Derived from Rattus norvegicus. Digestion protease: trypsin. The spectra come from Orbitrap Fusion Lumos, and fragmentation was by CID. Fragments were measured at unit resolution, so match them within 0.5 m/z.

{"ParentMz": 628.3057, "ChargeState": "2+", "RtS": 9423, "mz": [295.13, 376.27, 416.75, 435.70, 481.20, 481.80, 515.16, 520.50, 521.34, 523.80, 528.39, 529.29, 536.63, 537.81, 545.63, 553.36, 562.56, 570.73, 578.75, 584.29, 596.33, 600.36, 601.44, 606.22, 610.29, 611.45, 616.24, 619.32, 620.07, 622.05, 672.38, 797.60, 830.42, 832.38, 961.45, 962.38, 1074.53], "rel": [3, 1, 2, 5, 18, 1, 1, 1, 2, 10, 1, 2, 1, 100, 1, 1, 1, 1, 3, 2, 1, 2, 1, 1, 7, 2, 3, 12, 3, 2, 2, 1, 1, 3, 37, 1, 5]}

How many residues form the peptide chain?
Peptide length = 8 residues.

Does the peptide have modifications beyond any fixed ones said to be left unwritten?
Yes; a TMT 6/10/11-plex tag on the N-terminus and carbamidomethylation on C5.

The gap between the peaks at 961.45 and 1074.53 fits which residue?
The two peaks differ by 113.08; this matches leucine or isoleucine (L/I), residue mass 113.08.

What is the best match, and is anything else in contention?
(tmt)-IEEAC(cam)EIY
Assignment confidence: 0.99

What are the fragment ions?
y2+ (295.13) | parent-H2O++ (619.32) | b4+ (672.38) | b5+ (832.38) | b6+ (961.45) | b6+ 13C (962.38) | b7+ (1074.53)

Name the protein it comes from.
Alpha-soluble NSF attachment protein (Napa, P54921), residues 38 to 45.

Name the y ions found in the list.
y2.